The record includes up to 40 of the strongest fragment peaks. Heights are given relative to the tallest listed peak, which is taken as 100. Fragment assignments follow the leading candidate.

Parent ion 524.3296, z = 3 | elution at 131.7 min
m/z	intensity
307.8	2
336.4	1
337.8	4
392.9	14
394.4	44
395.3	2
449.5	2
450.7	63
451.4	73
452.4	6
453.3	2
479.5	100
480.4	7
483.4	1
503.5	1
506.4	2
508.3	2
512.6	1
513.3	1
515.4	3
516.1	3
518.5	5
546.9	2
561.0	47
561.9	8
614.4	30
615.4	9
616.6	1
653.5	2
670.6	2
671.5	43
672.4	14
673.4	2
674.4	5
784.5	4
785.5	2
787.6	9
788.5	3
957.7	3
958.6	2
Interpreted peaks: 451.4 y1 +K(tmtpro); 614.4 y2 +Y; 671.5 y3 +G; 784.5 y4 +L; 392.9 y4^2; 674.4 b4; 337.8 b4^2; 787.6 b5 +L; 394.4 b5^2; 450.7 b6^2 +L; 957.7 b7 +G; 479.5 b7^2; 561.0 b8^2 +Y; 653.5 y3-H2O; 518.5 precursor-H2O^3; 452.4 y1 iso1; 615.4 y2 iso1; 672.4 y3 iso1; 785.5 y4 iso1; 788.5 b5 iso1; 958.6 b7 iso1
Top hit: (tmtpro)-AANLLLGYK(tmtpro)
How sure: high, 99%
PTMs: a TMTpro tag on the N-terminus and a TMTpro tag on K9
Source protein: Serine/threonine-protein kinase VRK2 (VRK2, Q86Y07)
Residues: 169-177
Species: Homo sapiens
Observed mass: 1569.967 Da
Order taken from the database: A1-L4

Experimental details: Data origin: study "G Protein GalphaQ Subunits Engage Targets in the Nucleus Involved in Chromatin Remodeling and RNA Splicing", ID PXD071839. Sample organism: Homo sapiens. Sample conditions: strain: HEK293A; material: cells; extract: streptavidin pulldown of biotinylated proteins; multiplexed conditions: Galphaq(Q209L)-TurboID, Galphaq(wild type)-TurboID, TurboID-CaaX control. Enzyme: trypsin. For these measurements the instrument was Orbitrap Fusion and fragmentation was done by CID. Fragment tolerance: 0.5 m/z.